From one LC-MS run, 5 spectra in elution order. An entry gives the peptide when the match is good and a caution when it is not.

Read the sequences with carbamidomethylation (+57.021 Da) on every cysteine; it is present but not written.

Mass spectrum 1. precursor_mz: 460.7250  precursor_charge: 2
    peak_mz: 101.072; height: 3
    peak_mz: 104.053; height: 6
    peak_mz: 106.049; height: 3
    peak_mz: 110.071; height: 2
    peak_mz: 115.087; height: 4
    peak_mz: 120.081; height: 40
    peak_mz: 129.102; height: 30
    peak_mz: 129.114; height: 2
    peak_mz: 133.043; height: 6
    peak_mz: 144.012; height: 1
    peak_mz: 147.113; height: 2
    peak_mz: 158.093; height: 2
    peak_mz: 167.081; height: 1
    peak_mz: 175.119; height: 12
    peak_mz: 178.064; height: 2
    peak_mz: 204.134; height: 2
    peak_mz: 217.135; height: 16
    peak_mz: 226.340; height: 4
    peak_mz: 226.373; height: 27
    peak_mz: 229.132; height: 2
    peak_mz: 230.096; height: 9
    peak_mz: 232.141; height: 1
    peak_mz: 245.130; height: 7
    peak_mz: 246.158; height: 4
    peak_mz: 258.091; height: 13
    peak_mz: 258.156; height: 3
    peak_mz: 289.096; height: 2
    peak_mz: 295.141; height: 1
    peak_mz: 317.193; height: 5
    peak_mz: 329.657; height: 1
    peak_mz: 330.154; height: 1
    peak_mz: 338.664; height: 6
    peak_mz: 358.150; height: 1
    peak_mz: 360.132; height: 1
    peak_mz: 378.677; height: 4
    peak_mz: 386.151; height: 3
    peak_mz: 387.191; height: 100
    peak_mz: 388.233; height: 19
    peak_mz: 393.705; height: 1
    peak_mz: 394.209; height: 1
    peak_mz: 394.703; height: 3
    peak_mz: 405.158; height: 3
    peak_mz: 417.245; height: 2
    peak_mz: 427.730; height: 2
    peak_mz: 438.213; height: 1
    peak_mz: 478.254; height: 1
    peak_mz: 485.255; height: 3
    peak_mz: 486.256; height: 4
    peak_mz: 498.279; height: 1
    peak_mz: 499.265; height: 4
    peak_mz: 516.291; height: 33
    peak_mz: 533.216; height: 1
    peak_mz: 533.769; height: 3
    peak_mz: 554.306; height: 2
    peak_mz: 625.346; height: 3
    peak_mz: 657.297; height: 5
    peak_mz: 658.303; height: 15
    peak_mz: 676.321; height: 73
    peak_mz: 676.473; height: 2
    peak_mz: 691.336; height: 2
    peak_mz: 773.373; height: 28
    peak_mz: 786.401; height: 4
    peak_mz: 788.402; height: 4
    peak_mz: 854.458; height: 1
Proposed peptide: FPCQAAAR (high, 99%)
Measured neutral mass: 919.435 Da
Peak identities:
| m/z | ion |
|---|---|
| 101.072 | Imm-Q |
| 120.081 | Imm-F |
| 129.114 | Imm-R |
| 133.043 | Imm-C(cam) |
| 158.093 | y1-NH3+ |
| 175.119 | y1+ |
| 217.135 | a2+ |
| 229.132 | y2-NH3+ |
| 230.096 | internal PC-CO |
| 245.130 | b2+ |
| 246.158 | y2+ |
| 258.091 | internal PC |
| 289.096 | internal CQ |
| 317.193 | y3+ |
| 330.154 | y6-NH3++ |
| 338.664 | y6++ |
| 360.132 | internal CQA |
| 378.677 | y7-NH3++ |
| 386.151 | internal PCQ |
| 387.191 | y7++ |
| 388.233 | y4+ |
| 405.158 | b3+ |
| 499.265 | y5-NH3+ |
| 516.291 | y5+ |
| 533.216 | b4+ |
| 676.321 | y6+ |
| 773.373 | y7+ |

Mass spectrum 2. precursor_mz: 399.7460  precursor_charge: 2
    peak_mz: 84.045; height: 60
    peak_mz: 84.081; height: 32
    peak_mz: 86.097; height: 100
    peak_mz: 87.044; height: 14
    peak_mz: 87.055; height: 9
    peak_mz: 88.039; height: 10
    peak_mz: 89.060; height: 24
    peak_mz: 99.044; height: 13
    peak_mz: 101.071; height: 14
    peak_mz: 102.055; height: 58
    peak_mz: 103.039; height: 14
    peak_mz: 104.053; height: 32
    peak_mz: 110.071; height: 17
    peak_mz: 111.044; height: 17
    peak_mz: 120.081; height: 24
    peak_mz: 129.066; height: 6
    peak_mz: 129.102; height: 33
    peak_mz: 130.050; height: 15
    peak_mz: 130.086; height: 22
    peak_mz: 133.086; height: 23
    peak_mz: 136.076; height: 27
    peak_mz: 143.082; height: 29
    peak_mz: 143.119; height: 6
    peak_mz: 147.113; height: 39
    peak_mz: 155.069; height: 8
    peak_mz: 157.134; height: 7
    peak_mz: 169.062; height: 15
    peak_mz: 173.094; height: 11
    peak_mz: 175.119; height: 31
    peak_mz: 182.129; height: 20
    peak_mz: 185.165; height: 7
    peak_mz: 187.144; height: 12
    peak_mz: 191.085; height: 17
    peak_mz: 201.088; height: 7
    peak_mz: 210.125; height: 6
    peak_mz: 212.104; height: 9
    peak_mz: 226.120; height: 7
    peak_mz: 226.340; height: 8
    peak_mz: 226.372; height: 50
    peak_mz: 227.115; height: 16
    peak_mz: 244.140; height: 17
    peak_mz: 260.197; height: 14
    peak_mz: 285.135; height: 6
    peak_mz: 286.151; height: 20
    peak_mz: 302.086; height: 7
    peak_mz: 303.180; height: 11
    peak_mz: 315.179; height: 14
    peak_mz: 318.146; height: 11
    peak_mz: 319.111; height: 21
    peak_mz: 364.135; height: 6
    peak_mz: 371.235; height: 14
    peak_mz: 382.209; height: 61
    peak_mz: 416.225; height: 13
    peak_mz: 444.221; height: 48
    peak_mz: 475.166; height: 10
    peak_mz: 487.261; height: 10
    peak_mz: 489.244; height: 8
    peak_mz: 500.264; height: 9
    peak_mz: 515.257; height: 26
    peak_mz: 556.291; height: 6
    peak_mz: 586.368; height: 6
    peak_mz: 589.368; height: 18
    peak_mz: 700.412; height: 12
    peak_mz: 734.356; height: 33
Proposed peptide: no peptide assigned
Measured neutral mass: 797.477 Da

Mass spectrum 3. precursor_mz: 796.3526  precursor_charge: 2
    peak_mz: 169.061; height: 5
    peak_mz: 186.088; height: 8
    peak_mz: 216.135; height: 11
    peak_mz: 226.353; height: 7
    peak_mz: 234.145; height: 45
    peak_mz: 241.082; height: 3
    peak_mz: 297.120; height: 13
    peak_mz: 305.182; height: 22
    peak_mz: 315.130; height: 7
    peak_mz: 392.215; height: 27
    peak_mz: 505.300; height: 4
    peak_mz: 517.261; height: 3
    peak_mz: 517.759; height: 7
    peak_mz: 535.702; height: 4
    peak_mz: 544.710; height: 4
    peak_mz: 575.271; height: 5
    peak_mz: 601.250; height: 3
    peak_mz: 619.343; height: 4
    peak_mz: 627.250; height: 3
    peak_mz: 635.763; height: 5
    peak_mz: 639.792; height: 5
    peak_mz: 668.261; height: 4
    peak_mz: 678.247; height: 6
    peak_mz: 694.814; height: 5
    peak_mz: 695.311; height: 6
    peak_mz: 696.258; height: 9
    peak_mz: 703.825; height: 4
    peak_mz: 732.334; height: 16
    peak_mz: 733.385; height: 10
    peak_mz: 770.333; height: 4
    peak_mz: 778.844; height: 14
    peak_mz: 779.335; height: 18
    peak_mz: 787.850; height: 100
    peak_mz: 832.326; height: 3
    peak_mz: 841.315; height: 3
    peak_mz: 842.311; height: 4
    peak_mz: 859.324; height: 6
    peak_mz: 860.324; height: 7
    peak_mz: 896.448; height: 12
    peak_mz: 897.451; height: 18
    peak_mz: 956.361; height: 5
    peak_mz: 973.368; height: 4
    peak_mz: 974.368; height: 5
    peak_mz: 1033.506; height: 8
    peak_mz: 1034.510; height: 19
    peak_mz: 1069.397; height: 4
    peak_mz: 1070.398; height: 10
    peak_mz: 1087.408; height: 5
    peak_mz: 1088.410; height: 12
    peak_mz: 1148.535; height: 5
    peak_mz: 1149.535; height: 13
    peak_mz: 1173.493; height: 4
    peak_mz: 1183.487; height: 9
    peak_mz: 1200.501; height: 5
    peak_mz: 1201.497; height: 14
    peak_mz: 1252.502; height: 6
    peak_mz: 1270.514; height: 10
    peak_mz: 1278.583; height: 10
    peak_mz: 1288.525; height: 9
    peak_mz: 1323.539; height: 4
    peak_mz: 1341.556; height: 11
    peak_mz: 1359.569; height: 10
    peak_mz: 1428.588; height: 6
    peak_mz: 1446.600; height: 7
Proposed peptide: EGQEDHYNNLSASK (high, 99%)
Measured neutral mass: 1590.691 Da
Peak identities:
| m/z | ion |
|---|---|
| 169.061 | b2-H2O+ |
| 186.088 | internal GQ |
| 216.135 | y2-H2O+ |
| 234.145 | y2+ |
| 297.120 | b3-H2O+ |
| 305.182 | y3+ |
| 315.130 | b3+ |
| 392.215 | y4+ |
| 505.300 | y5+ |
| 517.261 | y9++ |
| 619.343 | y6+ |
| 668.261 | a6+ |
| 678.247 | b6-H2O+ |
| 694.814 | y12-NH3++ |
| 695.311 | y12-NH3++ 13C |
| 696.258 | b6+ |
| 733.385 | y7+ |
| 841.315 | b7-H2O+ |
| 859.324 | b7+ |
| 896.448 | y8+ |
| 973.368 | b8+ |
| 974.368 | b8+ 13C |
| 1033.506 | y9+ |
| 1069.397 | b9-H2O+ |
| 1087.408 | b9+ |
| 1148.535 | y10+ |
| 1200.501 | b10+ |

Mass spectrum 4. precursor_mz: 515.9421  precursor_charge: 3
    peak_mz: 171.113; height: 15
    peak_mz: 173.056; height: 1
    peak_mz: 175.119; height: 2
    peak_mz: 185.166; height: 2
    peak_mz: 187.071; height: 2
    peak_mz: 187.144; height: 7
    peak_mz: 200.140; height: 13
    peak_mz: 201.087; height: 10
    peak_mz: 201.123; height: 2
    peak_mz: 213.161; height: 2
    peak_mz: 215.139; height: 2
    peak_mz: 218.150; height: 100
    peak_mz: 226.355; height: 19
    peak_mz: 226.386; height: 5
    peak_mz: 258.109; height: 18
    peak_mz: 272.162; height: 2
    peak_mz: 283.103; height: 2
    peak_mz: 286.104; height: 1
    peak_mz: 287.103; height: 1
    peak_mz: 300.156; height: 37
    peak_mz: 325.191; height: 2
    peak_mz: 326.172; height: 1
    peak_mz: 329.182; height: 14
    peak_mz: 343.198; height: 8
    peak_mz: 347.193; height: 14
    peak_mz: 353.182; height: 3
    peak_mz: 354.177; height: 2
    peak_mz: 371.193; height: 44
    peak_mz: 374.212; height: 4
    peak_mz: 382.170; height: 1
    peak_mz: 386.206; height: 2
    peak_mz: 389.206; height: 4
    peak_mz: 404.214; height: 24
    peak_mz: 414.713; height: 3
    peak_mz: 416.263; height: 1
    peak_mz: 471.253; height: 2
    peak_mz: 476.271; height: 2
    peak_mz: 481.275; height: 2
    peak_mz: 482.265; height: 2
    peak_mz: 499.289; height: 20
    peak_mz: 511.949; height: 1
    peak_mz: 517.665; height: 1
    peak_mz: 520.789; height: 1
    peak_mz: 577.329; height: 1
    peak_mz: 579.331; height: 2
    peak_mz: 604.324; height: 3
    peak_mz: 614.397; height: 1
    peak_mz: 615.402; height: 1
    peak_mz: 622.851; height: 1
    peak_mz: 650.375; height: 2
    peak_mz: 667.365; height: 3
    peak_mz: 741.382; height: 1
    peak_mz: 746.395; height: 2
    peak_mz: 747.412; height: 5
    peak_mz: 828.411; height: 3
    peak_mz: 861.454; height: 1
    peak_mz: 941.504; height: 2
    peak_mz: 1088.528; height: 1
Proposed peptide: HAFRNGGGPAYQLR as its M+2 isotope (low, 50%)
Measured neutral mass: 1544.804 Da (M+2 peak)
Peak identities:
| m/z | ion |
|---|---|
| 175.119 | y1+ |
| 374.212 | y6++ |
| 416.263 | y3+ |
| 579.331 | y4+ |
| 747.412 | y6+ |
| 861.454 | y8+ |

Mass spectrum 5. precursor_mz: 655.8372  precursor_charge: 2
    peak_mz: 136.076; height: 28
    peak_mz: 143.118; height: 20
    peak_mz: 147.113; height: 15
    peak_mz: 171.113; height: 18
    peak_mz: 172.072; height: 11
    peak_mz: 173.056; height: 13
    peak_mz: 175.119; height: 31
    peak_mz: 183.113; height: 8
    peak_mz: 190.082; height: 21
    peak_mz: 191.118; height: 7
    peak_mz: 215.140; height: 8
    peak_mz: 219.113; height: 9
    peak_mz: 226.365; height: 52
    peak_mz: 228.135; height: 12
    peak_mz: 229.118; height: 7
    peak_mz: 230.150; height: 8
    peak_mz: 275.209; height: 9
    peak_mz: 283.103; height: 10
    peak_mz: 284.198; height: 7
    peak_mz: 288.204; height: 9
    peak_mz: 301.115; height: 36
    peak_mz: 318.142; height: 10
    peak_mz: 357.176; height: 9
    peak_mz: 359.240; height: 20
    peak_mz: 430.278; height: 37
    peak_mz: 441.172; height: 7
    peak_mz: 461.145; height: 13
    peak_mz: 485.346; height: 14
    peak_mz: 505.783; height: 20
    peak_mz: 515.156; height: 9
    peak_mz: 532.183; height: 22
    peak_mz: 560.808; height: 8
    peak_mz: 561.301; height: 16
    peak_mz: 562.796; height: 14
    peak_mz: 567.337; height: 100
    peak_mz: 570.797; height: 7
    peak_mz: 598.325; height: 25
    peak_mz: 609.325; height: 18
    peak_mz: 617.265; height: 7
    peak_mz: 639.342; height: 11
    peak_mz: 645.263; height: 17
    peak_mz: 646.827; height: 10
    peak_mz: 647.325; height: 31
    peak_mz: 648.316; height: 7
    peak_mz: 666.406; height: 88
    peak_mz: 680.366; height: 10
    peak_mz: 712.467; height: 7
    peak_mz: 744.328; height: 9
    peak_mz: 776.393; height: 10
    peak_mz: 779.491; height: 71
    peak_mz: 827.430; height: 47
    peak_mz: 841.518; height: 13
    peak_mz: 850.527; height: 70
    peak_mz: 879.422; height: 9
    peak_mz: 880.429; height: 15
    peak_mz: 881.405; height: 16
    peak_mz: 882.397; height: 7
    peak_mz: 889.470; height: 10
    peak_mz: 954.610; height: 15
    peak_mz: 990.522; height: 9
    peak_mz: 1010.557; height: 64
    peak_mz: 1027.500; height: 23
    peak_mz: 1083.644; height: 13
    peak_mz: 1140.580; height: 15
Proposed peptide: N(deam)GQCALVHAALR (high, 99%)
Measured neutral mass: 1309.660 Da
Peak identities:
| m/z | ion |
|---|---|
| 173.056 | b2+ |
| 175.119 | y1+ |
| 283.103 | b3-H2O+ |
| 284.198 | internal ALV |
| 288.204 | y2+ |
| 301.115 | b3+ |
| 359.240 | y3+ |
| 430.278 | y4+ |
| 461.145 | b4+ |
| 505.783 | y9++ |
| 515.156 | b5-NH3+ |
| 532.183 | b5+ |
| 561.301 | y10-NH3++ |
| 567.337 | y5+ |
| 598.325 | y11++ |
| 645.263 | b6+ |
| 646.827 | precursor-H2O++ |
| 647.325 | precursor-NH3++ |
| 666.406 | y6+ |
| 779.491 | y7+ |
| 850.527 | y8+ |
| 1010.557 | y9+ |

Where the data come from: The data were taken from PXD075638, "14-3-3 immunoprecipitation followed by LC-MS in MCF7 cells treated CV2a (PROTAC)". Sample source (organism): Homo sapiens. The peptides result from digestion with trypsin. The instrument was Orbitrap Exploris 480, and the fragmentation method was HCD.